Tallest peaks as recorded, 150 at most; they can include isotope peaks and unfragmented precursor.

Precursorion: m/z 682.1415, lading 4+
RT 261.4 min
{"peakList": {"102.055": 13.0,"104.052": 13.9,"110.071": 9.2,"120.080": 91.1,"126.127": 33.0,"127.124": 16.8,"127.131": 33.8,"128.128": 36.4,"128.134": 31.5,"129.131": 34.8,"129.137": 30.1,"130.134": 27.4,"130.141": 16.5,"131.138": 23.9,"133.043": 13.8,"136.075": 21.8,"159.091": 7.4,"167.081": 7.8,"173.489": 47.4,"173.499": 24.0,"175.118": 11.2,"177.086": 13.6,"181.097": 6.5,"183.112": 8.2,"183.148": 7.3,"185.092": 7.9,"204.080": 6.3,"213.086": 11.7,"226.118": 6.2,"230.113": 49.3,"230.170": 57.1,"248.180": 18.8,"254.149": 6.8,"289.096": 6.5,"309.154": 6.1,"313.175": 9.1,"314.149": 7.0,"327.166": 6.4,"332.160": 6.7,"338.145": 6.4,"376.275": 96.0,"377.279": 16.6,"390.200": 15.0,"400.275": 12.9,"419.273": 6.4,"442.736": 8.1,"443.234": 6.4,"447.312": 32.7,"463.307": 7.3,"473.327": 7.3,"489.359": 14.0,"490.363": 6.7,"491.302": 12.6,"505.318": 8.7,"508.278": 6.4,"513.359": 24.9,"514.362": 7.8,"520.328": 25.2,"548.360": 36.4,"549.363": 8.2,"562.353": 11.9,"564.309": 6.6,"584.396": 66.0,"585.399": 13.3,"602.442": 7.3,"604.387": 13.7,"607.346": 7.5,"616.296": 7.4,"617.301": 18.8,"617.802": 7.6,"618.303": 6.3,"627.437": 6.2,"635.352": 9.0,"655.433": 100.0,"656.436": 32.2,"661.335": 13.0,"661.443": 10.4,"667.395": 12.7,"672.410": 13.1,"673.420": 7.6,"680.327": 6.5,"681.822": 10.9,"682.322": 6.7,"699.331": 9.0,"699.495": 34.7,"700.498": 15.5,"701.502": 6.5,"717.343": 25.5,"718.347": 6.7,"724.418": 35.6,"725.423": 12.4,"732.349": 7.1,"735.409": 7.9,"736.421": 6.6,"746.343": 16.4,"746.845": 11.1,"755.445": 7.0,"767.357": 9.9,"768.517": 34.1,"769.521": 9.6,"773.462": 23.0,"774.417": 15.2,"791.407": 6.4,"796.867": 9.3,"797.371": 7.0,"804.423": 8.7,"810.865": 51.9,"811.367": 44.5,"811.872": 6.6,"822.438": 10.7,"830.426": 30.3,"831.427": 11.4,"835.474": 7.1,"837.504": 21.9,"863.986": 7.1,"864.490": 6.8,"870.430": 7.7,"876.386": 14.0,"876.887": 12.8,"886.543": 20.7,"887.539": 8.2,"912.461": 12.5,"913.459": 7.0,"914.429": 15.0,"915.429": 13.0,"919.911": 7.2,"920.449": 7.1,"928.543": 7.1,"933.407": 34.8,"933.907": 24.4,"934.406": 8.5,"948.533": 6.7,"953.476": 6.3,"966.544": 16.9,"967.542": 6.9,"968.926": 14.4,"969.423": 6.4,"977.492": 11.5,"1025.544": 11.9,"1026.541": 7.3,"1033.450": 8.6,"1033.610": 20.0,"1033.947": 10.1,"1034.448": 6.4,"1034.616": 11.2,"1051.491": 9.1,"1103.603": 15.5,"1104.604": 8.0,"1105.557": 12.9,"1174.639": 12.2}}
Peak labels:
mz,ion
376.275,y1
463.307,y2
520.328,y3
667.395,y4
724.418,y5
837.504,y6
966.544,y7
1103.603,y8
1174.639,y9
736.421,y12^2+
835.474,y14^2+
863.986,y15^2+
400.275,b2
513.359,b3
584.396,b4
655.433,b5
768.517,b6
928.543,b7
948.533,y7-H2O
627.437,a5
226.118,internal-AGP
289.096,internal-C(+57.02)AG
327.166,internal-AGPT
338.145,internal-AHE
102.055,imm E
110.071,imm H
120.080,imm F
133.043,imm C(cam)
230.170,tag ion
126.127,reporter
127.124,reporter
127.131,reporter
128.128,reporter
128.134,reporter
129.131,reporter
129.137,reporter
130.134,reporter
130.141,reporter
131.138,reporter
377.279,y1 isotope
514.362,b3 isotope
585.399,b4 isotope
656.436,b5 isotope
725.423,y5 isotope
769.521,b6 isotope
864.490,y15^2+ isotope
967.542,y7 isotope
1104.604,y8 isotope
Rank 1: (+229.16)-GLIAAIC(+57.02)AGPTALLAHEIGFGSK(+229.16), near certain, 99%
PTMs: a TMT 6/10/11-plex tag on the N-terminus, carbamidomethylation on C7 and a TMT 6/10/11-plex tag on K23
Chemical formula: C118[13C]8H207N29[15N]2O33S
Calculated mass: 2724.5402 Da
Bond coverage: 18 of 22
Protein's organism: Sus scrofa
Neutral mass: 2724.537 Da
Residues the ladder does not order: G1-L2, P10-T11, A12-L14

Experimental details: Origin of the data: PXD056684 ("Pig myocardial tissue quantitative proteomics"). The specimen is from Sus scrofa domesticus. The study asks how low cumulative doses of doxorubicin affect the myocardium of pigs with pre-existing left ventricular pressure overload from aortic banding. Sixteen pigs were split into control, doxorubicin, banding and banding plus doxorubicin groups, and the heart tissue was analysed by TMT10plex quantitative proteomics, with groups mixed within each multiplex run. Experimental condition: strain: Large White; material: myocardial tissue. Enzyme used for proteolysis: trypsin. Instrument and fragmentation method: Orbitrap Fusion, HCD.